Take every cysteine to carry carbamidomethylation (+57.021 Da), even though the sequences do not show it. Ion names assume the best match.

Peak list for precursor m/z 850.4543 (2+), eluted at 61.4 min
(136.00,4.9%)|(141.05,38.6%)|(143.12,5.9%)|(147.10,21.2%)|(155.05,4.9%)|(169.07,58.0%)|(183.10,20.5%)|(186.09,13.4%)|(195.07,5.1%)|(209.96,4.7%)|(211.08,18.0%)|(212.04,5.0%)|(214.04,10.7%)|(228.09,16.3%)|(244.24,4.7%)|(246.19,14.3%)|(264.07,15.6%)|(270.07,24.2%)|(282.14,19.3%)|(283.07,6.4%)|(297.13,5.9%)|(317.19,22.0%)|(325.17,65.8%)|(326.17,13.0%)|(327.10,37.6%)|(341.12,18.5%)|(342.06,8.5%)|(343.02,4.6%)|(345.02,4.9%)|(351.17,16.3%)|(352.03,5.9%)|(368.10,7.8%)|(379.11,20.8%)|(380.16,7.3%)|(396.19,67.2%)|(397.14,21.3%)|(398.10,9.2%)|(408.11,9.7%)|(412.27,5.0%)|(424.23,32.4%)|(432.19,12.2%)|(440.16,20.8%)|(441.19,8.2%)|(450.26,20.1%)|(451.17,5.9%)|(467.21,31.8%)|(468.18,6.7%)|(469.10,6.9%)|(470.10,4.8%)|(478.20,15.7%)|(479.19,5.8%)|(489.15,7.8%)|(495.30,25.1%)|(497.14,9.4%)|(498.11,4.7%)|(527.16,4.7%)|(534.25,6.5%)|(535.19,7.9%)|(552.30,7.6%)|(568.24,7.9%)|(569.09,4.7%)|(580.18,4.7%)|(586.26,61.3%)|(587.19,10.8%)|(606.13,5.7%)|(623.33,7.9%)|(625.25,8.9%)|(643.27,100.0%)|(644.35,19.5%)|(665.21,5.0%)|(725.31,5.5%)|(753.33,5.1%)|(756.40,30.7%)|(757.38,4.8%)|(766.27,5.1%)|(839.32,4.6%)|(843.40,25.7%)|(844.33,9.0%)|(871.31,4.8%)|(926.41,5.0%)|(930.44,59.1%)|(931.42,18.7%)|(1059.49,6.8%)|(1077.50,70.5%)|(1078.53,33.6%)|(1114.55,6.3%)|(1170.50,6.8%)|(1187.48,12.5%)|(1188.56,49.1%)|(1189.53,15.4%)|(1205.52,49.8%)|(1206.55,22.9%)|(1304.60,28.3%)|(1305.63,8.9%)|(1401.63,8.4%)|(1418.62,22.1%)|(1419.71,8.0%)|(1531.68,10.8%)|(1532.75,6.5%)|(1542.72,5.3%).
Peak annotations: 141.05: a2, 147.10: y1, 169.07: b2, 228.09: y2-H2O, 246.19: y2, 264.07: b3-H2O, 282.14: b3, 317.19: y3, 368.10: a4, 379.11: b4-NH3, 380.16: b4-NH3 isotope, 396.19: b4, 397.14: b4 isotope, 432.19: y4, 467.21: a5, 478.20: b5-NH3, 479.19: b5-NH3 isotope, 489.15: y5, 495.30: b5, 568.24: y6-H2O, 586.26: y6, 587.19: y6 isotope, 623.33: b6, 625.25: y7-H2O, 643.27: y7, 644.35: y7 isotope, 753.33: b7-NH3, 756.40: y8, 757.38: y8 isotope, 766.27: y15 2+, 839.32: b8-H2O, 843.40: y9, 844.33: y9 isotope, 926.41: b9-H2O, 930.44: y10, 931.42: y10 isotope, 1059.49: y11-H2O, 1077.50: y11, 1078.53: y11 isotope, 1114.55: b11, 1187.48: y12-H2O, 1188.56: y12-NH3, 1189.53: y12-NH3 isotope, 1205.52: y12, 1206.55: y12 isotope, 1304.60: y13, 1305.63: y13 isotope, 1401.63: y14-NH3, 1418.62: y14, 1419.71: y14 isotope, 1531.68: y15, 1532.75: y15 isotope
Best hit: APLNVQFSSLGPGDAVK
How sure: confident
PTMs: none | Mass error: -0.0 ppm | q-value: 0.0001

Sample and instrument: Digestion of the proteins employed trypsin. Fragmentation: HCD. The fragment scans are low resolution (about ±0.5 m/z).